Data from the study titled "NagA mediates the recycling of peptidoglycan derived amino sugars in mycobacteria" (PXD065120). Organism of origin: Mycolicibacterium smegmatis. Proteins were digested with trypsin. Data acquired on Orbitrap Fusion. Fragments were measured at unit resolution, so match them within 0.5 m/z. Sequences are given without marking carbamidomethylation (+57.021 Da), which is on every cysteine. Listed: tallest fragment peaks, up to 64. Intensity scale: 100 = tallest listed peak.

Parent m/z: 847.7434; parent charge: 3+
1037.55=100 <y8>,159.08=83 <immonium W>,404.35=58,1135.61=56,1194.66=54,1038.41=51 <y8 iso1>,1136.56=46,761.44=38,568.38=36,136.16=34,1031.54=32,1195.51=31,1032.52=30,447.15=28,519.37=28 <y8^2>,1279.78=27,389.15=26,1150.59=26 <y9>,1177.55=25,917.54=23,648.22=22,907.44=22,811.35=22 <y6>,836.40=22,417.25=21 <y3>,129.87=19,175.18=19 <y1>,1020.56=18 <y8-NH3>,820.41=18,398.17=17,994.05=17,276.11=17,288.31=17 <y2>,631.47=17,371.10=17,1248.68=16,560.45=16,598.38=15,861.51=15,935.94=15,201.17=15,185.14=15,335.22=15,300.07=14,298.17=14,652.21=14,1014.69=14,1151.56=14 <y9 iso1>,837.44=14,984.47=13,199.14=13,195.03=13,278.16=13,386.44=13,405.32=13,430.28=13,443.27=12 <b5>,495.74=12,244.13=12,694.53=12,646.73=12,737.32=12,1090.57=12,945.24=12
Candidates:
- AAWGGNPSFDLFQLPEEHQELR	90%
Elemental formula: C115H165N31O35; Calculated monoisotopic mass: 2540.2084 Da; Error: -0.0 ppm; Matched intensity: 27%; Cleavages seen: 7 of 21; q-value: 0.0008; From protein: Probable acyl-CoA dehydrogenase fadE25 (MSMEG_1821, A0QTF4); Position in protein: 2-23; Order not shown by the fragments: A1-G5, N6-Q13, P15-E16, E17-Q19